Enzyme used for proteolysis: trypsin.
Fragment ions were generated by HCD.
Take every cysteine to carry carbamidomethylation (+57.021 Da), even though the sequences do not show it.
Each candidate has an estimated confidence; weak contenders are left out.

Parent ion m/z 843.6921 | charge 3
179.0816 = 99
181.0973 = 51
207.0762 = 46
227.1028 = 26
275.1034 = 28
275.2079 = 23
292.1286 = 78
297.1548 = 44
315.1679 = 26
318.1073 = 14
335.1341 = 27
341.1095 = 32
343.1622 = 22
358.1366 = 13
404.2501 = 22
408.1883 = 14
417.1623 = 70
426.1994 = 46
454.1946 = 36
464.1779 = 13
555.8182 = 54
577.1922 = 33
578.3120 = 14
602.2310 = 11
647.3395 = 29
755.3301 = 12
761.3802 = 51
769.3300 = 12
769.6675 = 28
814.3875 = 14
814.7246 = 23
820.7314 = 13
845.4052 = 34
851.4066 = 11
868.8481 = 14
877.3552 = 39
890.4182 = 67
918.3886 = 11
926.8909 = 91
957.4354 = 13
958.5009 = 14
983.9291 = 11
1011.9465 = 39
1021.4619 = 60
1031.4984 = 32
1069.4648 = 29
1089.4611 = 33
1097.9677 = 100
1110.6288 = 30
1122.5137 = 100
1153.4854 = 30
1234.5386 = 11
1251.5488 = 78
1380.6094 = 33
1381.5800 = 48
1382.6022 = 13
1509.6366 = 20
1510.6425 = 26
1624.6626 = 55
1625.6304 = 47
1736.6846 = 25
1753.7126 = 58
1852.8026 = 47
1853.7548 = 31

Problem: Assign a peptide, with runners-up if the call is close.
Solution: [+43.0058]-YQGDGIVEDEEETMENNEEKK [99%]

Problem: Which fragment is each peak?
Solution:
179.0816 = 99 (a1)
181.0973 = 51 (?)
207.0762 = 46 (b1)
227.1028 = 26 (?)
275.1034 = 28 (?)
275.2079 = 23 (y2)
292.1286 = 78 (?)
297.1548 = 44 (?)
315.1679 = 26 (y5-H2O²⁺)
318.1073 = 14 (b2-NH3)
335.1341 = 27 (b2)
341.1095 = 32 (?)
343.1622 = 22 (internal-GDGI)
358.1366 = 13 (internal-ENN)
404.2501 = 22 (y3)
408.1883 = 14 (?)
417.1623 = 70 (?)
426.1994 = 46 (?)
454.1946 = 36 (?)
464.1779 = 13 (?)
555.8182 = 54 (?)
577.1922 = 33 (?)
578.3120 = 14 (?)
602.2310 = 11 (?)
647.3395 = 29 (y5)
755.3301 = 12 (y12²⁺)
761.3802 = 51 (y6)
769.3300 = 12 (?)
769.6675 = 28 (?)
814.3875 = 14 (?)
814.7246 = 23 (?)
820.7314 = 13 (?)
845.4052 = 34 (?)
851.4066 = 11 (?)
868.8481 = 14 (y14-NH3²⁺)
877.3552 = 39 (y14²⁺)
890.4182 = 67 (y7)
918.3886 = 11 (y15-NH3²⁺)
926.8909 = 91 (y15²⁺)
957.4354 = 13 (?)
958.5009 = 14 (?)
983.9291 = 11 (?)
1011.9465 = 39 (y17²⁺)
1021.4619 = 60 (y8)
1031.4984 = 32 (?)
1069.4648 = 29 (y18²⁺)
1089.4611 = 33 (y19-NH3²⁺)
1097.9677 = 100 (y19²⁺)
1110.6288 = 30 (?)
1122.5137 = 100 (y9)
1153.4854 = 30 (y20-NH3²⁺)
1234.5386 = 11 (y10-NH3)
1251.5488 = 78 (y10)
1380.6094 = 33 (y11)
1381.5800 = 48 (?)
1382.6022 = 13 (?)
1509.6366 = 20 (y12)
1510.6425 = 26 (y12 13C)
1624.6626 = 55 (y13)
1625.6304 = 47 (?)
1736.6846 = 25 (y14-NH3)
1753.7126 = 58 (y14)
1852.8026 = 47 (y15)
1853.7548 = 31 (?)

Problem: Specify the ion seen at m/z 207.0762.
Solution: m/z: 207.0762 | Ion: b1 | Description: the first residue (Y), charge 1+